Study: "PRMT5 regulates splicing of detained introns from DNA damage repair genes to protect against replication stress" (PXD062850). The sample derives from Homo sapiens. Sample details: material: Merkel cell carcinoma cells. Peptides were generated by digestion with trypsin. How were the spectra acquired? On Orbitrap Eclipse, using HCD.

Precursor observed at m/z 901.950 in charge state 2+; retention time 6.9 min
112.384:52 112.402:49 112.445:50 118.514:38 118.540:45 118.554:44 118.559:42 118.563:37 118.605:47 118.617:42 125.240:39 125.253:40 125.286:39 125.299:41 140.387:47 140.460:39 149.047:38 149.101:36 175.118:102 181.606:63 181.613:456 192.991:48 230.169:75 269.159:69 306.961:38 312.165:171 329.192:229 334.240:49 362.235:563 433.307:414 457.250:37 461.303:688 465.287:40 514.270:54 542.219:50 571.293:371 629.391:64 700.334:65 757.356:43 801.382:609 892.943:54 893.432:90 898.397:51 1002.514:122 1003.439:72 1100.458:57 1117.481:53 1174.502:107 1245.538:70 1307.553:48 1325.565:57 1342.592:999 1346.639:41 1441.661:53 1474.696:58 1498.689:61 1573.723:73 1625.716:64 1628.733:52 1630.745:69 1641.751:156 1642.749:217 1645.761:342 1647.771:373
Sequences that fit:
* [TMTpro]-GVPAGNSDTEGGQPGR, probability 99%
Theoretical neutral mass: 1801.8879 Da; Share of listed intensity explained: 64%; Protein's organism: Homo sapiens; Precursor neutral mass: 1801.885 Da; Stretches of unproven order: S7-D8, P14-G15
Peak labels:
* 175.118 = y1+
* 329.192 = y3+
* 457.250 = y4+
* 514.270 = y5+
* 571.293 = y6+
* 700.334 = y7+
* 801.382 = y8+
* 1003.439 = y10+
* 1117.481 = y11+
* 1174.502 = y12+
* 1245.538 = y13+
* 1342.592 = y14+
* 1441.661 = y15+
* 362.235 = b1+
* 461.303 = b2+
* 629.391 = b4+
* 1002.514 = b8+
* 1346.639 = b12+
* 1474.696 = b13+
* 312.165 = y3-NH3+
* 898.397 = y9-H2O+
* 1100.458 = y11-NH3+
* 1325.565 = y14-NH3+
* 334.240 = a1+
* 433.307 = a2+
* 892.943 = precursor-H2O++
* 893.432 = precursor-NH3++
* 542.219 = PAGNSD internal